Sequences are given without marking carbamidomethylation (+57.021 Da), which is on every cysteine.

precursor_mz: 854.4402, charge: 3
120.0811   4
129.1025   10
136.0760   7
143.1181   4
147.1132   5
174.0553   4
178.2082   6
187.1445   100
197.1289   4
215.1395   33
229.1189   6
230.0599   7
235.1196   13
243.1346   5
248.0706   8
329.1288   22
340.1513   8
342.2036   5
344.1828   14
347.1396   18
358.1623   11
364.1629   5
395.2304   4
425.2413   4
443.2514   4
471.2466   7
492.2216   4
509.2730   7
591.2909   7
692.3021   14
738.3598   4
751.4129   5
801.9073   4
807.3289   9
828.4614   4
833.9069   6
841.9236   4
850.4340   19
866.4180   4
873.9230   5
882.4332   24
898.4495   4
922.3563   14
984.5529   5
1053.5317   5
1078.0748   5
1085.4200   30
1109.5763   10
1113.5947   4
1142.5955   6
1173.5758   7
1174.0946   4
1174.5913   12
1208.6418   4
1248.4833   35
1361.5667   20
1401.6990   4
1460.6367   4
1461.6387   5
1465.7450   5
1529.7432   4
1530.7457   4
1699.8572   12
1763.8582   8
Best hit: TIELDLLPHEQVFQM(ox)NKNFTK (firm)
Mods: oxidation on M15
Elemental formula: C115H181N29O35S
Calculated mass: 2560.2996 Da
Precursor mass error: -0.3 ppm
Explained intensity: 55%
Cleavages seen: 11 of 20
Observed mass: 2560.299 Da
Residues the ladder does not order: T1-I2, L4-L7, E10-V12, F13-Q14, N16-K17, F19-T20
Labelled peaks: 120.0811 imm F, 129.1025 y1-18, 147.1132 y1, 187.1445 a2, 197.1289 b2-18, 215.1395 b2, 340.1513 ELD-18 internal, 342.2036 LDL internal, 344.1828 b3, 358.1623 ELD internal, 364.1629 PHE internal, 395.2304 y3, 471.2466 IELD internal, 492.2216 PHEQ internal, 509.2730 y4, 591.2909 PHEQV internal, 738.3598 PHEQVF internal, 751.4129 y6, 801.9073 y13-64(2+), 833.9069 y13(2+), 850.4340 y14-64(2+), 873.9230 y14-17(2+), 882.4332 y14(2+), 898.4495 y7, 1109.5763 y18(2+), 1173.5758 y9, 1174.0946 y19(2+), 1208.6418 y10-64, 1465.7450 y12-64, 1529.7432 y12, 1530.7457 y12 13C, 1699.8572 y14-64, 1763.8582 y14

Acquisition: Taxonomy: Borreliella burgdorferi. Recorded for this sample: run type: fraction series; strain: B31-5A4; extract: total proteome, high pH reversed-phase fractionation; fraction: fraction 10.